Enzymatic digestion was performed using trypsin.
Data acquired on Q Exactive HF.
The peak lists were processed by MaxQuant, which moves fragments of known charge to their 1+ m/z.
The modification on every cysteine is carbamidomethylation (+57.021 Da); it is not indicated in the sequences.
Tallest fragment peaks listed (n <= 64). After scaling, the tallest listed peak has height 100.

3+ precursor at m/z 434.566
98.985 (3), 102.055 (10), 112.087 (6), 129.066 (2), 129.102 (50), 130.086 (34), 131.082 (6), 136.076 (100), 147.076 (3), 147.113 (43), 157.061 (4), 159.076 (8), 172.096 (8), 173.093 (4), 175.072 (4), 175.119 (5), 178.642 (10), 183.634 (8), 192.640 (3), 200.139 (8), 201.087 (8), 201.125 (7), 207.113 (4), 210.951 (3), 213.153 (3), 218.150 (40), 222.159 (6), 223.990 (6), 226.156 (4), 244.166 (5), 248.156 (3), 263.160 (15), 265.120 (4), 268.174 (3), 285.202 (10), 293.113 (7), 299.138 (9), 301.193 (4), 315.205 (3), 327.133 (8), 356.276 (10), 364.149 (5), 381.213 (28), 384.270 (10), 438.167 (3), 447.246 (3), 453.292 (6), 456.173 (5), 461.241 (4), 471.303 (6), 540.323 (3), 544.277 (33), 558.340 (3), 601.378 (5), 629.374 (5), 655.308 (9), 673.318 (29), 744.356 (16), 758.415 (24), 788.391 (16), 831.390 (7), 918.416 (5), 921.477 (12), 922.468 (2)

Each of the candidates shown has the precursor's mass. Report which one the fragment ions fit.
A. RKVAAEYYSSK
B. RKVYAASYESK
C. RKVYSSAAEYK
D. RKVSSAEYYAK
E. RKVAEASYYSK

Selected: D, RKVSSAEYYAK. Compare the matched b and y ions: 5 for A, 5 for B, 5 for C, 17 for D and 5 for E.

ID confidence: high
Fragment annotation:
102.055	immonium E
112.087	immonium R-NH3
129.102	y1-H2O
130.086	y1-NH3
131.082	internal SA-CO
136.076	immonium Y
147.076	internal SS-CO
147.113	y1
157.061	internal SS-H2O
159.076	internal SA
173.093	internal AE-CO
175.072	internal SS
183.634	b3-H2O++
192.640	b3++
200.139	y2-H2O
201.087	internal AE
201.125	y2-NH3
218.150	y2
265.120	internal EY-CO
268.174	b2-NH3
285.202	b2
293.113	internal EY
299.138	internal YY-CO
315.205	internal KVS
327.133	internal YY
356.276	a3
364.149	internal AEY
381.213	y3
384.270	b3
438.167	internal EYY-H2O
453.292	b4-H2O
456.173	internal EYY
461.241	b8++
471.303	b4
540.323	b5-H2O
544.277	y4
558.340	b5
601.378	a6
629.374	b6
655.308	y5-H2O
673.318	y5
744.356	y6
758.415	b7
831.390	y7
918.416	y8
921.477	b8